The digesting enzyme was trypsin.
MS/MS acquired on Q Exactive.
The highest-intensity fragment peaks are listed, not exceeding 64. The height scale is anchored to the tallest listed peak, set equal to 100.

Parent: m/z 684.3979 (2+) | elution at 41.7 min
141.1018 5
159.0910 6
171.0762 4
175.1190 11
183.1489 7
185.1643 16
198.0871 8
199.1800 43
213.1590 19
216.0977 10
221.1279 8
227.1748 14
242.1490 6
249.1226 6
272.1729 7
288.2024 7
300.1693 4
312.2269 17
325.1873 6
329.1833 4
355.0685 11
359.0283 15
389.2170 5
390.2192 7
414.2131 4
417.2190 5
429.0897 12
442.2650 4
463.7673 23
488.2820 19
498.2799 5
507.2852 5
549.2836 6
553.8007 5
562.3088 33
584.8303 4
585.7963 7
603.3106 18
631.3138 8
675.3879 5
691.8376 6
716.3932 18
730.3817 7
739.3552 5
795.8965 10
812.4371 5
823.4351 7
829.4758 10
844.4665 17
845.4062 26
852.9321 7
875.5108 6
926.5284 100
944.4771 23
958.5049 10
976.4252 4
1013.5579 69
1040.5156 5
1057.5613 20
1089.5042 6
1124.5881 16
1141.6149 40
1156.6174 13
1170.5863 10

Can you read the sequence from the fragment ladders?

The precursor is at m/z 684.3979, its charge is 2+, and its neutral mass is 1366.781 Da.

y fragments, read from the C-terminus, starting with one water and one proton (19.018):
y1 175.1190: +156.1012 = R
y2 288.2024: +113.0834 = L/I
y4 488.2820: +200.0796 = a gap consistent with A + E, or C + P
y5 603.3106: +115.0286 = D
y6 716.3932: +113.0826 = L/I
y7 829.4758: +113.0826 = L/I
y8 926.5284: +97.0526 = P
y9 1013.5579: +87.0295 = S
y10 1141.6149: +128.0570 = Q
Delta (MH+ - last y): 226.17 = tentatively L/I + L/I

From the N-terminus, the b series, with one proton (1.007) as its origin:
b2 227.1748: +226.1675 = tentatively L/I + L/I
b4 442.2650: +215.0902 = a gap consistent with N + T, or Q + S

Result: <gap 226.1675>QSPLLD<gap 200.0796>LR, incomplete where a mass is shown. Read L as L or I.

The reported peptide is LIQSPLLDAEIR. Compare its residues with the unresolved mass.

- LI: calculated 226.168, observed 226.1675
- AE: calculated 200.080, observed 200.0796
Total: 1366.782 Da calculated, 1366.781 Da from the precursor.

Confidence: 99%
Interpreted peaks:
  175.1190 y1
  198.0871 internal QS-H2O
  199.1800 a2
  216.0977 internal QS
  227.1748 b2
  242.1490 internal IQ
  288.2024 y2
  329.1833 internal IQS
  442.2650 b4
  463.7673 y8++
  488.2820 y4
  498.2799 y9-H2O++
  507.2852 y9++
  562.3088 y10-H2O++
  603.3106 y5
  675.3879 prec-H2O++
  716.3932 y6
  829.4758 y7
  926.5284 y8
  1013.5579 y9
  1124.5881 y10-NH3
  1141.6149 y10
Probably mixed in: LVVIVDVVDQNR/2 at m/z 684.90, with b2 213.1590, b3 312.2269, y3 417.2190, y5 631.3138, y6 730.3817, y7 845.4062, y8 944.4771, y9 1057.5613